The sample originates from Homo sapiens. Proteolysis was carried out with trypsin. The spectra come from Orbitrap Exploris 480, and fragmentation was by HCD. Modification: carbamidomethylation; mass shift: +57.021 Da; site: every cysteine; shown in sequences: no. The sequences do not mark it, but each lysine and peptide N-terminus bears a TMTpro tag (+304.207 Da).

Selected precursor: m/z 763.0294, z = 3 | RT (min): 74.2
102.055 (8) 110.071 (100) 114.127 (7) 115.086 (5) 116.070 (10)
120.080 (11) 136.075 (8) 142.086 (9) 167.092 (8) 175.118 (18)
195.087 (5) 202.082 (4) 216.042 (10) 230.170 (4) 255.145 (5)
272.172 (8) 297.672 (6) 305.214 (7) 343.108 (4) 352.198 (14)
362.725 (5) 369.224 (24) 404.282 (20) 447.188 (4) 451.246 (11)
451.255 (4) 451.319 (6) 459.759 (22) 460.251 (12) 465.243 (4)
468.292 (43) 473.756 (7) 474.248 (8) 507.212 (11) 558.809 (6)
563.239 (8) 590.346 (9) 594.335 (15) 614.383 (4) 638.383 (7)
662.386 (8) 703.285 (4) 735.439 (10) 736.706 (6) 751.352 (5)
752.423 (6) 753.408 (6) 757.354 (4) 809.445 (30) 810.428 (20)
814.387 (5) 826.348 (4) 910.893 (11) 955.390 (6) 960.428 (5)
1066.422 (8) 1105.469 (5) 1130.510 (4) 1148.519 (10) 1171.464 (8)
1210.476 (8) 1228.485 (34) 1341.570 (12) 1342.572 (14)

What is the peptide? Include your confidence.
VFSNGHLGSEEY[Phospho]DVPPR
Assignment confidence: 0.99

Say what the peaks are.
102.055 = Imm-E, 110.071 = Imm-H, 120.080 = Imm-F, 136.075 = Imm-Y, 167.092 = int. GH-28, 175.118 = y1, 195.087 = int. GH, 202.082 = int. SN, 216.042 = Imm-Y(ph), 255.145 = y2-17, 272.172 = y2, 305.214 = tag ion, 352.198 = y3-17, 369.224 = y3, 404.282 = b1, 465.243 = b6-17^2+, 468.292 = y4, 473.756 = b6^2+, 558.809 = b8^2+, 638.383 = b3, 752.423 = b4, 757.354 = precursor-17^3+, 809.445 = b5, 826.348 = y6, 955.390 = y7, 1066.422 = y8-18, 1171.464 = y9, 1210.476 = y10-18, 1228.485 = y10, 1341.570 = y11, 1342.572 = y11 isotope

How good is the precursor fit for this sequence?
Against the calculated m/z of 763.0287, the error is +0.9 ppm.

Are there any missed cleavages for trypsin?
Zero missed sites.

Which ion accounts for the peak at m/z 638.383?
It is b3 at m/z 638.383: the first 3 residues (VFS), charge 1+.

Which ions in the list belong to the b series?
b1, b3, b4, b5, b6 and b8.